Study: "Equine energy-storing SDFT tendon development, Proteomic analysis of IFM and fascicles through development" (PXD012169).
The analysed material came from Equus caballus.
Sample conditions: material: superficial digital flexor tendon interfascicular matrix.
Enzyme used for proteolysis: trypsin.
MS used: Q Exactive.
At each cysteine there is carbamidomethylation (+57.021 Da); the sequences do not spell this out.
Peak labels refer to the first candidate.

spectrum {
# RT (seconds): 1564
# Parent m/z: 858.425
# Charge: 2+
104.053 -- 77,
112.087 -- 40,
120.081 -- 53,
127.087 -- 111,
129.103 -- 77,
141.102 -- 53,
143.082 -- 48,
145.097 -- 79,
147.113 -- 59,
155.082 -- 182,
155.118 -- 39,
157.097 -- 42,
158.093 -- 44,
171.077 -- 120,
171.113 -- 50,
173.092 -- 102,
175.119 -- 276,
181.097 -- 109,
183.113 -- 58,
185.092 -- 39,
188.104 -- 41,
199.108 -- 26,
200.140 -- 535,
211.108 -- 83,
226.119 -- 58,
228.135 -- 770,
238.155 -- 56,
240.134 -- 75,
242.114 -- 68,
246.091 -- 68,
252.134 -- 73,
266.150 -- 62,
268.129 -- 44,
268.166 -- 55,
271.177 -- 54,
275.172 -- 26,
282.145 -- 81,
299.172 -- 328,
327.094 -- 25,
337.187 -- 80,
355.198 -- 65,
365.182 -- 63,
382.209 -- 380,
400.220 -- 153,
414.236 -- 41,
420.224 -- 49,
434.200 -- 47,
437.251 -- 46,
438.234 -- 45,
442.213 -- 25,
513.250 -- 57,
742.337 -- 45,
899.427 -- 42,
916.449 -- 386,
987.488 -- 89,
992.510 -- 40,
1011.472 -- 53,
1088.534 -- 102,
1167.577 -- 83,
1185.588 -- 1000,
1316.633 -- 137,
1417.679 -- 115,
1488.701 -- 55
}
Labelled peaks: 104.05: M immonium; 112.09: R-NH3 immonium; 145.10: internal AT-CO; 155.08: internal AT-H2O; 157.10: internal PS-CO; 158.09: y1-NH3; 171.11: internal GL; 173.09: internal AT; 175.12: y1; 181.10: internal PT-H2O; 185.09: internal PS; 199.11: internal PT; 200.14: a2; 211.11: b2-NH3; 228.14: b2; 242.11: internal PSG; 271.18: a3; 282.15: b3-NH3; 299.17: b3; 355.20: internal PSGL; 382.21: b4-H2O; 400.22: b4; 434.20: y4; 513.25: b5-H2O; 899.43: y9-NH3; 916.45: y9; 987.49: y10; 1088.53: y11; 1167.58: y12-H2O; 1185.59: y12; 1316.63: y13; 1417.68: y14; 1488.70: y15
Best match: NLATMPTAPSGLQSGDR (near certain)
Modifications: none; Elemental formula: C70H118N22O26S; Calculated mass: 1714.8308 Da; Matched intensity: 77%; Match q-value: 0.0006; Stretches of unproven order: N1-L2, P9-Q13, S14-D16